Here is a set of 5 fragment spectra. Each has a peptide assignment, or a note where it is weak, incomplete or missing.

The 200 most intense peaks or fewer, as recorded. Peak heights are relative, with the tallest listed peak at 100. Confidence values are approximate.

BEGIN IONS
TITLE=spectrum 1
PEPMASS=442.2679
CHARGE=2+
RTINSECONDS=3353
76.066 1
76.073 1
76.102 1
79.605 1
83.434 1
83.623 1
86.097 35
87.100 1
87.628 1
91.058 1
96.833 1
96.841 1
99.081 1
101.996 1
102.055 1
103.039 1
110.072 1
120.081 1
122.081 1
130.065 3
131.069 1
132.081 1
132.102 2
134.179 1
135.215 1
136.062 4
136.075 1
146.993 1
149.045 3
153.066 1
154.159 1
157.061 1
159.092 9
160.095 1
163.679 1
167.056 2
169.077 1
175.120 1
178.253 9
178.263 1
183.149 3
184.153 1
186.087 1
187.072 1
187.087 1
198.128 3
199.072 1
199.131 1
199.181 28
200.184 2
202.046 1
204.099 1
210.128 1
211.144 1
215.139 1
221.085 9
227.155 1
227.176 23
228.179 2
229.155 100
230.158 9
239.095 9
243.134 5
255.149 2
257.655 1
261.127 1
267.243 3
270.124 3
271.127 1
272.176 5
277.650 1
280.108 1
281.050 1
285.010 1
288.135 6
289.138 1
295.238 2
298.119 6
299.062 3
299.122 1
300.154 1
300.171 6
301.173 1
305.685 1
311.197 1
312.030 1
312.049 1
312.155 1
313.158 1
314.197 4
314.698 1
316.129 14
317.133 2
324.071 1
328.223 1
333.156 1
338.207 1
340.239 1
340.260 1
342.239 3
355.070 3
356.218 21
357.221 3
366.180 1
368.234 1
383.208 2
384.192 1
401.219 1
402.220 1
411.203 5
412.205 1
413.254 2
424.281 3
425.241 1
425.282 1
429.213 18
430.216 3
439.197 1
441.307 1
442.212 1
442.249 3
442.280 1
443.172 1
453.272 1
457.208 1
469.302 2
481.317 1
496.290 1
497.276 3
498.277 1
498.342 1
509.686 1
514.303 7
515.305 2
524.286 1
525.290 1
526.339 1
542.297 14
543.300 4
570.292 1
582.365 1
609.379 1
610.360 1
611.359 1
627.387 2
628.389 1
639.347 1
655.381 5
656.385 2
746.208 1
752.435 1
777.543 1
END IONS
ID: LIEWLPL - very likely
Molecular formula: C45H70N8O10
Calculated monoisotopic mass: 882.5215 Da
Precursor mass error: -0.3 ppm
Intensity explained: 74%
Cleavage: one end was not made by the enzyme
Order taken from the database: none
What each peak is:
86.097: immonium L/I
87.100: immonium L/I M+1
102.055: immonium E
132.102: y1+
159.092: immonium W
160.095: immonium W M+1
199.181: a2+
200.184: a2+ M+1
211.144: y2-H2O+
215.139: int. IE-CO
227.176: b2+
228.179: b2+ M+1
229.155: y2+
230.158: y2+ M+1
243.134: int. IE
272.176: int. WL-CO
288.135: int. EW-CO
289.138: int. EW-CO M+1
298.119: int. EW-H2O
299.122: int. EW-H2O M+1
300.171: int. WL
301.173: int. WL M+1
316.129: int. EW
317.133: int. EW M+1
328.223: a3+
338.207: b3-H2O+
342.239: y3+
356.218: b3+
357.221: b3+ M+1
411.203: int. IEW-H2O
412.205: int. IEW-H2O M+1
429.213: int. IEW
430.216: int. IEW M+1
514.303: a4+
515.305: a4+ M+1
524.286: b4-H2O+
525.290: b4-H2O+ M+1
542.297: b4+
543.300: b4+ M+1
627.387: a5+
628.389: a5+ M+1
639.347: y5-H2O+
655.381: b5+
656.385: b5+ M+1
752.435: b6+

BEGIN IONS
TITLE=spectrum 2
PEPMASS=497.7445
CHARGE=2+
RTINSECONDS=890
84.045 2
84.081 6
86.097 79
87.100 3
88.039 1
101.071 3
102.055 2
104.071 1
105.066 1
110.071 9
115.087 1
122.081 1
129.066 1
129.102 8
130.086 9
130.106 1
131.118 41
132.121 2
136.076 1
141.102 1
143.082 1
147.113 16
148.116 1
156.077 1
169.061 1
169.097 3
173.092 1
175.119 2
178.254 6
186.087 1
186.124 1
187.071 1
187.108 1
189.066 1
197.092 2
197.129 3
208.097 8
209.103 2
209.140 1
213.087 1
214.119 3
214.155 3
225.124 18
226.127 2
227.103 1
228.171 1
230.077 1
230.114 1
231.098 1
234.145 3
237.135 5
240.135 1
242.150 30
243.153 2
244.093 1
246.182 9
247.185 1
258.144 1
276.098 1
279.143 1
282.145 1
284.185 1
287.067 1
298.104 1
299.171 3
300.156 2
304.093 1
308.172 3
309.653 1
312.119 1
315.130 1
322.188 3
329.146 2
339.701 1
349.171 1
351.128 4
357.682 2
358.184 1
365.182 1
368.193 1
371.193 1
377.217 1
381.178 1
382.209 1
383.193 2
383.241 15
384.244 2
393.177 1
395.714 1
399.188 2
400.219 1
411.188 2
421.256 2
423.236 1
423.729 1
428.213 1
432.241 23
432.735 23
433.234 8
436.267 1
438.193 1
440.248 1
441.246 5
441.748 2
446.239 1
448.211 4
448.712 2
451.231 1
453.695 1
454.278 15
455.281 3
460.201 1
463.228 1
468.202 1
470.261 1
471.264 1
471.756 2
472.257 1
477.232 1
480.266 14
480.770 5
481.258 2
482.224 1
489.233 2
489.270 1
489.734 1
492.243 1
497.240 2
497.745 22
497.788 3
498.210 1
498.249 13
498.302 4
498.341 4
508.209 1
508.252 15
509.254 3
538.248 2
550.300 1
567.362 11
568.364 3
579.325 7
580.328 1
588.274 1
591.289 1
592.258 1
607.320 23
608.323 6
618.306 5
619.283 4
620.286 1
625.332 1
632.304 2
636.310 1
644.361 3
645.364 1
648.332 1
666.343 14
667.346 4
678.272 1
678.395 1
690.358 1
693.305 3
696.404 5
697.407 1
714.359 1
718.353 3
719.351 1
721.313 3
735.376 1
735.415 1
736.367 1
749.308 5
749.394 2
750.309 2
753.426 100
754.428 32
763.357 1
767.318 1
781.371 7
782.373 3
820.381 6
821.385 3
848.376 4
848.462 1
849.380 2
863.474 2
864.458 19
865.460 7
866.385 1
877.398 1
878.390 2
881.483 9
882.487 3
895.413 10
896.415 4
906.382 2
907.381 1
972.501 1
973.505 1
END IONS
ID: VNDPETAVK with a sodium ion in place of a proton (+21.982 Da); the site is not settled - toss-up
What each peak is:
84.081: immonium K-NH3
88.039: immonium D
129.102: y1-H2O+
130.086: y1-NH3+
130.106: y1-H2O+ M+1
147.113: y1+
148.116: y1+ M+1
186.124: a2+
197.092: b2-NH3+
214.119: b2+
228.171: y2-H2O+
246.182: y2+
247.185: y2+ M+1
312.119: b3-NH3+
329.146: b3+
448.211: y8++
448.712: y8++ M+1
489.233: prec-NH3++
489.734: prec-NH3++ M+1
497.745: prec++
498.249: prec++ M+1
648.332: y6-H2O+
666.343: y6+
667.346: y6+ M+1
678.272: b6+
721.313: a7+
749.308: b7+
750.309: b7+ M+1
763.357: y7-H2O+
781.371: y7+
782.373: y7+ M+1
820.381: a8+
821.385: a8+ M+1
848.376: b8+
849.380: b8+ M+1
877.398: y8-H2O+
878.390: y8-NH3+
895.413: y8+
896.415: y8+ M+1

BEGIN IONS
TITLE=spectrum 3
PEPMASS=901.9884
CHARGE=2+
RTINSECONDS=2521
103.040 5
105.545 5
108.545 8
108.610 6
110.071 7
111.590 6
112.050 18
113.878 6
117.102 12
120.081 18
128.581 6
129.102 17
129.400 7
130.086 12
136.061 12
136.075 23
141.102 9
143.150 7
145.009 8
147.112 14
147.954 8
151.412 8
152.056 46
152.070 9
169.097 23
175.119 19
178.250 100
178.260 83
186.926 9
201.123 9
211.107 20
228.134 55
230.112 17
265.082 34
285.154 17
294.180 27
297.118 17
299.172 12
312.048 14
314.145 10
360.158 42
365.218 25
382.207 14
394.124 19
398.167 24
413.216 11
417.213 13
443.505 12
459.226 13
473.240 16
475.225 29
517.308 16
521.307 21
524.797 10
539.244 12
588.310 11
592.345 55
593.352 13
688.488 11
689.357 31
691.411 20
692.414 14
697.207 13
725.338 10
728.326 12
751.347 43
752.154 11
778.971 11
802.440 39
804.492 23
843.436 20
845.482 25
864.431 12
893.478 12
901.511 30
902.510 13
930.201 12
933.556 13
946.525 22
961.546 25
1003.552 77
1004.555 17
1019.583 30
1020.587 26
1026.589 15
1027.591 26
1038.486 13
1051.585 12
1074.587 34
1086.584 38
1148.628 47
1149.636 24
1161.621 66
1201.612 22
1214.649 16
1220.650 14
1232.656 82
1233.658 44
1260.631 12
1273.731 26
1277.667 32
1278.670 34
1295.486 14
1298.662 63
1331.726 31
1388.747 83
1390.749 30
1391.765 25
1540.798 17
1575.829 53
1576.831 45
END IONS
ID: no reliable match

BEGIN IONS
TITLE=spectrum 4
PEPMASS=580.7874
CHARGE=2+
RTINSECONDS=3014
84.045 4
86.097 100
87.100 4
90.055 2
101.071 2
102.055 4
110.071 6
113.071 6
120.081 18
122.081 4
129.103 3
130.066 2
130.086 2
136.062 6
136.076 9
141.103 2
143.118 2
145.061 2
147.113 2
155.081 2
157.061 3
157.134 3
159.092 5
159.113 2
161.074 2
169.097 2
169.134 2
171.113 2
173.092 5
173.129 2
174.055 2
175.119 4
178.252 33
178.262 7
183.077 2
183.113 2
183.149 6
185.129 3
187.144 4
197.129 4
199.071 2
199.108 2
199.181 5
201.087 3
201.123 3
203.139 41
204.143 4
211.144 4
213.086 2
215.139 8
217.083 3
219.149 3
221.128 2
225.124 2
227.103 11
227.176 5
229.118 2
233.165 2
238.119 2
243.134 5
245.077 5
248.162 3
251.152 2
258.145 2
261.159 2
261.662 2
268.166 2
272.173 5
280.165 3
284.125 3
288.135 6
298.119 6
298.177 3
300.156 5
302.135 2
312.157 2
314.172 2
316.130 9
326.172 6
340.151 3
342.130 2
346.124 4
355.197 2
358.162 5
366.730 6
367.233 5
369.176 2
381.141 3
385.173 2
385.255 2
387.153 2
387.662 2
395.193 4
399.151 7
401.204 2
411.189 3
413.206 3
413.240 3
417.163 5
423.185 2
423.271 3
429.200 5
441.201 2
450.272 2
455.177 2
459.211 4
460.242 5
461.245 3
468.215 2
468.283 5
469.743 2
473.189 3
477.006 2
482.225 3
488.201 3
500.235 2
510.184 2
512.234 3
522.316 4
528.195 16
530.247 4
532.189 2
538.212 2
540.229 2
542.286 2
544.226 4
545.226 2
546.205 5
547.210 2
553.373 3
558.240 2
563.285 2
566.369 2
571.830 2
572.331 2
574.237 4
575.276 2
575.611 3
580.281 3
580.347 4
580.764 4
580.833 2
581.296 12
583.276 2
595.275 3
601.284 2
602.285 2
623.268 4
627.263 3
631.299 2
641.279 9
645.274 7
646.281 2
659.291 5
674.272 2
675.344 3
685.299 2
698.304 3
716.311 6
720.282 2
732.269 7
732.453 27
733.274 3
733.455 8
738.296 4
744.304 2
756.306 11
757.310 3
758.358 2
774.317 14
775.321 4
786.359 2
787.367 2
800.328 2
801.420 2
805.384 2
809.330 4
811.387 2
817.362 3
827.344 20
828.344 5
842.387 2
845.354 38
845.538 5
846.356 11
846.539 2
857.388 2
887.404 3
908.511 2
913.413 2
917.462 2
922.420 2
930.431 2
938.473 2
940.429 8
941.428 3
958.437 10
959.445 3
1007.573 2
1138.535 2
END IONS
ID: EATDELDALLA - near certain
Molecular formula: C49H81N11O21
Calculated monoisotopic mass: 1159.5608 Da
Precursor mass error: -0.5 ppm
Intensity explained: 45%
Cleavage: one end was not made by the enzyme
Order taken from the database: E1-A2
What each peak is:
84.045: immonium E-H2O
86.097: immonium L/I
87.100: immonium L/I M+1
90.055: y1+
102.055: a1+
173.092: a2+
183.077: b2-H2O+
185.129: y2-H2O+
199.071: int. TD-H2O
199.181: int. LL-CO
201.087: b2+
201.123: int. LD-CO
203.139: y2+
204.143: y2+ M+1
215.139: int. EL-CO
217.083: int. TD
225.124: int. EL-H2O
227.176: int. LL
229.118: int. LD
243.134: int. EL
245.077: int. DE
284.125: b3-H2O+
300.156: int. LDA
302.135: b3+
340.151: int. DEL-H2O
346.124: int. TDE
358.162: int. DEL
399.151: b4-H2O+
413.240: int. LDAL
417.163: b4+
429.200: int. ELDA
459.211: int. TDEL
473.189: int. DELD
528.195: b5-H2O+
546.205: b5+
547.210: b5+ M+1
641.279: b6-H2O+
659.291: b6+
756.306: b7-H2O+
757.310: b7-H2O+ M+1
774.317: b7+
775.321: b7+ M+1
817.362: a8+
827.344: b8-H2O+
828.344: b8-H2O+ M+1
845.354: b8+
846.356: b8+ M+1
940.429: b9-H2O+
941.428: b9-H2O+ M+1
958.437: b9+
959.445: b9+ M+1

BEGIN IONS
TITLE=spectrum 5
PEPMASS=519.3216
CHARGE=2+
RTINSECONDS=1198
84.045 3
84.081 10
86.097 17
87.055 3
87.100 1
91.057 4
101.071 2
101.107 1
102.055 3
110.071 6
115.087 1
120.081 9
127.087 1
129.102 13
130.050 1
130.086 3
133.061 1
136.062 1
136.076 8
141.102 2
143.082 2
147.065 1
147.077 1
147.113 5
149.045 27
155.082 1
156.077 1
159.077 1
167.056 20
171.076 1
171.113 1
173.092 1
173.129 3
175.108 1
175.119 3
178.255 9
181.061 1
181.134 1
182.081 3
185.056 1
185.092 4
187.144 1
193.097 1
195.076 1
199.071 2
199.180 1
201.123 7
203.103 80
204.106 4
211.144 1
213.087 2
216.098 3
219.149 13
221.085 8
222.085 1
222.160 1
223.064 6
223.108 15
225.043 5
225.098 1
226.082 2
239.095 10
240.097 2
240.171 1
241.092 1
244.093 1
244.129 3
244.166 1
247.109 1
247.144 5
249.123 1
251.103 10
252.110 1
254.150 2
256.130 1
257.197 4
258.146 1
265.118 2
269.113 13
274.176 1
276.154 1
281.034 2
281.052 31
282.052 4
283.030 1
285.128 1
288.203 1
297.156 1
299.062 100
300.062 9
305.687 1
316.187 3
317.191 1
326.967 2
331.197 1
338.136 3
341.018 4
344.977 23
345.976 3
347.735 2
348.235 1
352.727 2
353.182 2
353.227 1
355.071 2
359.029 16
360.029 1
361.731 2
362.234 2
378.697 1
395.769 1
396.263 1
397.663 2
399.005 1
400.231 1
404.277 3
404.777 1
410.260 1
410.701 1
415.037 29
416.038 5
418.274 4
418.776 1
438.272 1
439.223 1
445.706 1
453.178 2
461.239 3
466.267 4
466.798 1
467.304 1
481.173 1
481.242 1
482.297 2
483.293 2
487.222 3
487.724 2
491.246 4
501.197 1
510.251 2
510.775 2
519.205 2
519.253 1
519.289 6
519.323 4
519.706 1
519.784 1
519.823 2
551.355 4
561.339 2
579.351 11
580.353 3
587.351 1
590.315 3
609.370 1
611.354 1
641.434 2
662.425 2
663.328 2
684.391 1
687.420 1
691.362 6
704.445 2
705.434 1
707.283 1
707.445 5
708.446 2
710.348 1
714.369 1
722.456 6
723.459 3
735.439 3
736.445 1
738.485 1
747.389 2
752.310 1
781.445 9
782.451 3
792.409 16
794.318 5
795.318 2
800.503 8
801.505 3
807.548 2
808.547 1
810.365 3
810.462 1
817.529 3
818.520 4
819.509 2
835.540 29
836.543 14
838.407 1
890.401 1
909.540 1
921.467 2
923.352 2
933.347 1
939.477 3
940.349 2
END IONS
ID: no reliable match

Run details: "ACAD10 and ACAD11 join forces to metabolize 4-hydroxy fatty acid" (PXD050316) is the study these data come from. Species: Homo sapiens. Conditions of this sample: material: cell lysate affinity pull-down; extract: anti-HA pull-down. enzyme=trypsin. Instrument: Orbitrap Fusion Lumos, HCD.